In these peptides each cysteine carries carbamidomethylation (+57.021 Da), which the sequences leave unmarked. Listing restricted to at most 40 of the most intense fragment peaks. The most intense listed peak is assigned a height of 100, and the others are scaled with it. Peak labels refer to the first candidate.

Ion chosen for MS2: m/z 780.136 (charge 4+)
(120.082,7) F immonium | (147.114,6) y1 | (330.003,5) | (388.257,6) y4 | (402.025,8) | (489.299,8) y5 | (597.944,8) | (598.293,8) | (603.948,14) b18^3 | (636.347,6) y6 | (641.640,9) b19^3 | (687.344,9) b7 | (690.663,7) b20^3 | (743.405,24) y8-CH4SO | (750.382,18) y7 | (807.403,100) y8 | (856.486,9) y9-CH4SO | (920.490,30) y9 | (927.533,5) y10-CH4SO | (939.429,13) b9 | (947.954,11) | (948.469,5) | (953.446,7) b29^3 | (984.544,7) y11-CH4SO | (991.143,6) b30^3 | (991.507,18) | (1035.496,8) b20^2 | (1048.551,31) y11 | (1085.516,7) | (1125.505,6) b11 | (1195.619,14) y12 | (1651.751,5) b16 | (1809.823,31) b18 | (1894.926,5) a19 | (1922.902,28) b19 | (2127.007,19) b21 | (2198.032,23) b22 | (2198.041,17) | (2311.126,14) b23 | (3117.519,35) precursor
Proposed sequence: ARETAGTHDADRGQQGTGLFGALGNM[+15.9949]TGAIK
Estimated probability: 99%
PTMs: oxidation on M26
Monoisotopic mass: 3116.5058 Da
Intensity explained: 85%
Bonds covered: 16 of 30
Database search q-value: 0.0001
Order taken from the database: A1-T7, H8-D9, A10-D11, R12-G16, T17-G18, G28-A29

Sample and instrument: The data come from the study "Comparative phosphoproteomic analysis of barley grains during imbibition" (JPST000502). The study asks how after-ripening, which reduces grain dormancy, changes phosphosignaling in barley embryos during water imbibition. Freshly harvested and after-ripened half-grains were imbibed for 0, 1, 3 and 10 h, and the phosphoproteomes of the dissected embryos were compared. Embryos from imbibed half-grains were extracted in 8 M urea, digested with Lys-C and trypsin, and SDB-XC desalted. Phosphopeptides were enriched by HAMMOC titania tips and analysed by LC-MS/MS on a TripleTOF 5600. Recorded for this sample: organism: Hordeum vulgare; strain: Golden Promise; material: embryo; extract: phosphopeptide enrichment (HAMMOC, titania). The peptides come from proteins digested with trypsin. Spectra were acquired on TripleTOF 5600.